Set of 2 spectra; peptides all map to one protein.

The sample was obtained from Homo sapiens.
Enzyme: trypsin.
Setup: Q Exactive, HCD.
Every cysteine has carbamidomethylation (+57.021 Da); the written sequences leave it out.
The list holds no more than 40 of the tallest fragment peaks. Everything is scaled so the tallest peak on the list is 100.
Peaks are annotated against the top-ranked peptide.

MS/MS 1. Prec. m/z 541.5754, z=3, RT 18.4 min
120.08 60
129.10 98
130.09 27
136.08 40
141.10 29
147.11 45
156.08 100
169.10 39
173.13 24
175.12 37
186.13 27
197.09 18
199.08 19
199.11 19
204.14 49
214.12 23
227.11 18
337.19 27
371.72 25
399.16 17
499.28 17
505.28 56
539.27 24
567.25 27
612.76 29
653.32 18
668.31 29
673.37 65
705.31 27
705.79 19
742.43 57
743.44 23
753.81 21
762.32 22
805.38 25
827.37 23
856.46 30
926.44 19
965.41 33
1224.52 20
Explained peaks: y1 at 147.11, y2 at 204.14, y5 at 539.27, y6 at 668.31, y7 at 805.38, y8 at 965.41, y10 at 1224.52, y10 2+ at 612.76, y12 2+ at 705.31, y13 2+ at 762.32, b2 at 214.12, y1-H2O at 129.10, y1-NH3 at 130.09, y13-NH3 2+ at 753.81, b2-NH3 at 197.09, a2 at 186.13, immonium F at 120.08
Leading candidate: VNGQCVCHEGFMGK
Posterior probability: 99%

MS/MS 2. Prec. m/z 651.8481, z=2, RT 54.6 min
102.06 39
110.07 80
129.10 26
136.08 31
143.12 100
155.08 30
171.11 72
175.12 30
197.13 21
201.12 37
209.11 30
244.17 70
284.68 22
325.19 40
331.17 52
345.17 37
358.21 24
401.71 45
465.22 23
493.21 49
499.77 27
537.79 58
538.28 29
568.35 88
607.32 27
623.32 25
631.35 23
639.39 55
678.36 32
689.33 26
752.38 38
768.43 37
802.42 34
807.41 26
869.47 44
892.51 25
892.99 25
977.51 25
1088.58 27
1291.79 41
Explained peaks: y1 at 175.12, y5 at 607.32, y6 at 678.36, y7 at 807.41, y9 at 977.51, y10 2+ at 537.79, y6-NH3 2+ at 331.17, a2 at 201.12, immonium E at 102.06, immonium Y at 136.08
Leading candidate: DIPGLEAATPYR
Posterior probability: 99%

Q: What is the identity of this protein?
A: Tenascin (TNC, P24821).